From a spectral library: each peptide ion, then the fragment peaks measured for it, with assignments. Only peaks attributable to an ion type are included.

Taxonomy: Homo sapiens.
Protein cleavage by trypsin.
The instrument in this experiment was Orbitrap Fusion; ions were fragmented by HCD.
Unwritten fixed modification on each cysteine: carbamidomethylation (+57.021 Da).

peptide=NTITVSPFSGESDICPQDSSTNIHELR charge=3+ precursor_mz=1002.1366
[175.119, 21] "y1"
[188.103, 29] "a2"
[198.087, 37] "b2-H2O"
[215.139, 15] "internal TI"
[216.098, 61] "b2"
[288.203, 24] "y2"
[311.172, 39] "b3-H2O"
[329.182, 31] "b3"
[332.161, 18] "internal SPF"
[412.220, 61] "b4-H2O"
[417.250, 21] "y3"
[430.231, 30] "b4"
[493.277, 13] "internal IHEL"
[511.289, 33] "b5-H2O"
[518.222, 14] "internal PFSGE"
[554.306, 58] "y4"
[667.389, 18] "y5"
[698.847, 24] "y12 2+"
[882.481, 16] "y7"
[1056.548, 57] "y9"
[1171.571, 31] "y10"
[1186.538, 16] "y21-NH3 2+"
[1195.052, 44] "y21 2+"
[1238.572, 26] "y22 2+"
[1396.684, 100] "y12"
[1556.725, 39] "y13"
Chance of being right: 99%

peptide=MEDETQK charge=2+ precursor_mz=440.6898
[129.102, 100] "y1-H2O"
[130.086, 36] "y1-NH3"
[147.112, 34] "y1"
[230.111, 39] "internal TQ"
[233.095, 81] "a2"
[245.076, 55] "internal ED"
[257.161, 44] "y2-H2O"
[258.144, 83] "y2-NH3"
[261.089, 22] "b2"
[275.171, 53] "y2"
[328.113, 28] "internal DET-H2O"
[346.125, 20] "internal DET"
[374.120, 31] "internal EDE"
[376.220, 58] "y3"
[487.251, 22] "y4-H2O"
[505.261, 25] "y4"
[620.292, 88] "y5"
[731.315, 26] "y6-H2O"
[749.330, 100] "y6"
Chance of being right: 99%

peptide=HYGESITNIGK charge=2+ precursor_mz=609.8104
[129.102, 100] "y1-H2O"
[130.086, 21] "y1-NH3"
[136.075, 25] "immonium Y"
[147.112, 47] "y1"
[204.134, 50] "y2"
[273.134, 53] "a2"
[301.130, 49] "b2"
[317.221, 18] "y3"
[574.227, 16] "b5"
[687.308, 22] "b6"
[770.337, 20] "b7-H2O"
[884.393, 24] "b8-H2O"
[902.404, 46] "b8"
[918.492, 66] "y9"
[1081.544, 43] "y10"
Chance of being right: 99%